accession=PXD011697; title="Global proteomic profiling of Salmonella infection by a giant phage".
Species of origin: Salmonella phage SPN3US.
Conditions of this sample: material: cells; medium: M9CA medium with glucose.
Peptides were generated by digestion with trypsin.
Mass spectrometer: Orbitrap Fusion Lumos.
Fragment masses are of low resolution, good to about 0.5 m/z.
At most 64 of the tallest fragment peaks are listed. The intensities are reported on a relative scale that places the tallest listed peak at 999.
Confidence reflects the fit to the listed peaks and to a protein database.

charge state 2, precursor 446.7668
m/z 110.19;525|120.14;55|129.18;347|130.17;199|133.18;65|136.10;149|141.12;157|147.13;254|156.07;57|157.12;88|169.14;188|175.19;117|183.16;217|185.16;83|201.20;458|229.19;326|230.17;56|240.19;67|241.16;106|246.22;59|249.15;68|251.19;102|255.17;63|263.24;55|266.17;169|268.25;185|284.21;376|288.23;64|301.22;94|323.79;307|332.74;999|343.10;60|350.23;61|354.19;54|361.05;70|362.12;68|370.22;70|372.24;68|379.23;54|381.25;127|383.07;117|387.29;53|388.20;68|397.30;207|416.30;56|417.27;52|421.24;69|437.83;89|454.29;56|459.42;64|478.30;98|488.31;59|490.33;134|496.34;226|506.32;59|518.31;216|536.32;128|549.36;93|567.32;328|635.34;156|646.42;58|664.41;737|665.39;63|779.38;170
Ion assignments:
110.19 imm. H
129.18 y1-18
147.13 y1
201.20 a2
229.19 b2
266.17 y2-18
284.21 y2
332.74 y6^2+
397.30 y3
437.83 prec-18^2+
478.30 b5-18
496.34 y4 or b5
549.36 y5-18
567.32 y5
646.42 y6-18
664.41 y6
665.39 y6 13C
779.38 y7
Proposed sequence: IDPAVLHK
Match confidence: near certain
Mods: none; Theoretical neutral mass: 891.5178 Da; Intensity explained: 55%; Measured neutral mass: 891.519 Da; Residues the ladder does not order: A4-V5